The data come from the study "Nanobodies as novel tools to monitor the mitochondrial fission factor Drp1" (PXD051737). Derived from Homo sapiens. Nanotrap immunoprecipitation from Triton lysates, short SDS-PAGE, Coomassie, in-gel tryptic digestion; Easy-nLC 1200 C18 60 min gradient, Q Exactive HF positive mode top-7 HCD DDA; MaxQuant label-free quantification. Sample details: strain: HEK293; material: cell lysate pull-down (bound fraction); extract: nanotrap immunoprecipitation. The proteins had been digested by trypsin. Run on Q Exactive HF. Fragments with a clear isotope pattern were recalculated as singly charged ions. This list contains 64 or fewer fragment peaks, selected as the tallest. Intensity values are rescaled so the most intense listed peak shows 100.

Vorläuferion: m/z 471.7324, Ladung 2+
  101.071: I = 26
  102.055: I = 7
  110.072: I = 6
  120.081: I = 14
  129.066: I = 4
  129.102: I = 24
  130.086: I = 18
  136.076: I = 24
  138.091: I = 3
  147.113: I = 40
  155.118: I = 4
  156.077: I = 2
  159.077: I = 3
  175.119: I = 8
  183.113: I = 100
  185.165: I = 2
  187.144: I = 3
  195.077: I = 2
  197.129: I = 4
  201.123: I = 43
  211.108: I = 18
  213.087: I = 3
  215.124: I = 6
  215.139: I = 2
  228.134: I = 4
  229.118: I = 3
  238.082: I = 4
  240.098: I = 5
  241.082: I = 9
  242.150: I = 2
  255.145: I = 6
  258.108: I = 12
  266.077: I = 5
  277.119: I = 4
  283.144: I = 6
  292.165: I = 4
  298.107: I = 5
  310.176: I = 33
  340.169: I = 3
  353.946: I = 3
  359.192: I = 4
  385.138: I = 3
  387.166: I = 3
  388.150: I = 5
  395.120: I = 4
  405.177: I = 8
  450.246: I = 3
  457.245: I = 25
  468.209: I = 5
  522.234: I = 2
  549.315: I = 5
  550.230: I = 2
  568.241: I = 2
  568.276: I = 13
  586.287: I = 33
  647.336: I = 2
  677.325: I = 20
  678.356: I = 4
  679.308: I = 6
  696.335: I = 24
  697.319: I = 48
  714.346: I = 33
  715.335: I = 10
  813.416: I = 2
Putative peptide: EVQEFYK
Confidence: high, 99%
Other candidates: none in contention
Mods: none
Molecular formula: C44H63N9O14
Calculated mass: 941.4494 Da
Cleavages seen: 6 of 6
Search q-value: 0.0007
Species: Homo sapiens
Observed mass: 941.450 Da
Peak identities: 147.113 y1, 310.176 y2, 457.245 y3, 586.287 y4, 714.346 y5, 813.416 y6, 229.118 b2, 129.102 y1-H2O, 130.086 y1-NH3, 292.165 y2-H2O, 568.276 y4-H2O, 696.335 y5-H2O, 697.319 y5-NH3, 211.108 b2-H2O, 468.209 b4-H2O, 102.055 a1, 201.123 a2, 228.134 VQ internal, 240.098 QE-H2O internal, 258.108 QE internal, 277.119 EF internal, 387.166 QEF-H2O internal, 405.177 QEF internal, 568.241 QEFY internal, 101.071 Q immonium, 120.081 F immonium, 136.076 Y immonium